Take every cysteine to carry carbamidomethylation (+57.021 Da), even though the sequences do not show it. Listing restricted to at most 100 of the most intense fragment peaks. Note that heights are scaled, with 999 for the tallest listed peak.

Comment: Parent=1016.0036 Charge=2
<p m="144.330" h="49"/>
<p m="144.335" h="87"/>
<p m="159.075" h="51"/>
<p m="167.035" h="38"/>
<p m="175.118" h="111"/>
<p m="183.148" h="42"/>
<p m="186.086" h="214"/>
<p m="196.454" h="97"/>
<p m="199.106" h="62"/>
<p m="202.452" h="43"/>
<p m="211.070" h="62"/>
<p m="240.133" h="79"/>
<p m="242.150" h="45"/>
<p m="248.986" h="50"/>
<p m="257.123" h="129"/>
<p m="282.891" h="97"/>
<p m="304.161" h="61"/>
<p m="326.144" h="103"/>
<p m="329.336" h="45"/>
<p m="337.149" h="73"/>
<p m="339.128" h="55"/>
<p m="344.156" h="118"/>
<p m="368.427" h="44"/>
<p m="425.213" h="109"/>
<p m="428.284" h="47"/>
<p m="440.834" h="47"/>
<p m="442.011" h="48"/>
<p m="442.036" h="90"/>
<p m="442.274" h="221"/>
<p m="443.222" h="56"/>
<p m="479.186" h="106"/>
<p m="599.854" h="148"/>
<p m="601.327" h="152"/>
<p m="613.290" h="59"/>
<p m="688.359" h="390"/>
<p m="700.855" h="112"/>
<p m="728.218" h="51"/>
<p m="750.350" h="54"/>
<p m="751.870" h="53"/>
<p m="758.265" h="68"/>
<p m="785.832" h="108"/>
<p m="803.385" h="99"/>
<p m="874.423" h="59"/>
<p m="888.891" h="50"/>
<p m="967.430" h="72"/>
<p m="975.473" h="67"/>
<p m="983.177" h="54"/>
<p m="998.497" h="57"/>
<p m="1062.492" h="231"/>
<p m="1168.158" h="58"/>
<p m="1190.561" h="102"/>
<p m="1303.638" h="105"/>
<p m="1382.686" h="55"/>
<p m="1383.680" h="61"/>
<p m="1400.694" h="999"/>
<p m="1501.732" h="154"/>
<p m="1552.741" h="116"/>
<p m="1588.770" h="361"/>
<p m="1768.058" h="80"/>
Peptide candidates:
- GQASVSTPLQSTADSPSLER [99%]
Mods: none
Monoisotopic mass: 2029.9916 Da
Mass error: +0.5 ppm
Share of listed intensity explained: 63%
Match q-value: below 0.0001
Protein: Alpha-adducin (ADD1, A0A671VUE0)
Residues: 647-666
Order taken from the database: G1-Q2, P16-L18
Labelled peaks:
175.118	y_1
304.161	y_2
601.327	y_5
688.359	y_6
803.385	y_7
874.423	y_8
975.473	y_9
1062.492	y_10
1190.561	y_11
1303.638	y_12
1400.694	y_13
700.855	y_13 2+
1501.732	y_14
1588.770	y_15
186.086	b_2
257.123	b_3
344.156	b_4
443.222	b_5
1382.686	y_13-H2O
1383.680	y_13-NH3
326.144	b_4-H2O
425.213	b_5-H2O
613.290	b_7-H2O
159.075	int AS
199.106	int TP
242.150	int LQ

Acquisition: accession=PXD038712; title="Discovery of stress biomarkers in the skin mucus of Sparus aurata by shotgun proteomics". Material from Sparus aurata was analysed. Sample details: material: skin mucus; treatment: hypoxia. Proteins were digested with trypsin. The instrument used was Q Exactive.